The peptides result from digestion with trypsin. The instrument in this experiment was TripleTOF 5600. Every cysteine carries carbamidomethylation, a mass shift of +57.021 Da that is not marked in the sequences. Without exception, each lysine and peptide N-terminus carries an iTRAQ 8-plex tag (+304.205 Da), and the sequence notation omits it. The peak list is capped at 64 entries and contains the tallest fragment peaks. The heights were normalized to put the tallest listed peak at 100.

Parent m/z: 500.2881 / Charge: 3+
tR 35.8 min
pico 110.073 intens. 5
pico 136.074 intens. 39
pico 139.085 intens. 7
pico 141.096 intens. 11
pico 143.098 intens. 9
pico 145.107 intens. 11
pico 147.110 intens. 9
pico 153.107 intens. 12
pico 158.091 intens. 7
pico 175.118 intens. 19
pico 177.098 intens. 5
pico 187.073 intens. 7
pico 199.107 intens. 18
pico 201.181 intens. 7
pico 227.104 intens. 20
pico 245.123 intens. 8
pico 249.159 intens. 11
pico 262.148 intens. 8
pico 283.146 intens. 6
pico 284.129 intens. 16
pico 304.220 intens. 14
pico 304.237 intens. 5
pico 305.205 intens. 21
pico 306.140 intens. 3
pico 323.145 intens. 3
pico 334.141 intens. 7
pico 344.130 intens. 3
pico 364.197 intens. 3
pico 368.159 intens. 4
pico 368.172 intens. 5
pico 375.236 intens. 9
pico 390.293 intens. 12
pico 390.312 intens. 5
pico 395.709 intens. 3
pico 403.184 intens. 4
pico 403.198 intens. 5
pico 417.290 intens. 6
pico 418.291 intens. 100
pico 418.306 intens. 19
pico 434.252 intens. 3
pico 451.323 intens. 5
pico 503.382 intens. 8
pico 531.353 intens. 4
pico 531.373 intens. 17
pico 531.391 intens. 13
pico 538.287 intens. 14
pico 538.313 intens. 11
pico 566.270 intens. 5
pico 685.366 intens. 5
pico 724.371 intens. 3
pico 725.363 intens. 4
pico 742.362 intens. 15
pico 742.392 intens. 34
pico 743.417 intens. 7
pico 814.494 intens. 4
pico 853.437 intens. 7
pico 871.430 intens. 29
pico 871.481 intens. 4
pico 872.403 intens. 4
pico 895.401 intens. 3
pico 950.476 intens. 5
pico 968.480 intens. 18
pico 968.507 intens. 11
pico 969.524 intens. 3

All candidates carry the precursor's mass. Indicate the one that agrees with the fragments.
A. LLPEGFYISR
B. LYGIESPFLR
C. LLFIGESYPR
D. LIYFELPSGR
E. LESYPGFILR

Answer: A
Tally of matched b and y ions: 10 for A, 2 for B, 4 for C, 4 for D and 2 for E.

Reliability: 99%
Explained peaks: 175.12 [y1] | 262.15 [y2] | 375.24 [y3] | 685.37 [y5] | 742.39 [y6] | 871.43 [y7] | 968.48 [y8] | 418.29 [b1] | 531.37 [b2] | 814.49 [b5] | 158.09 [y1-17] | 245.12 [y2-17] | 724.37 [y6-18] | 725.36 [y6-17] | 853.44 [y7-18] | 950.48 [y8-18] | 503.38 [a2] | 334.14 [internal-EGF] | 368.16 [internal-GFY] | 136.07 [imm Y]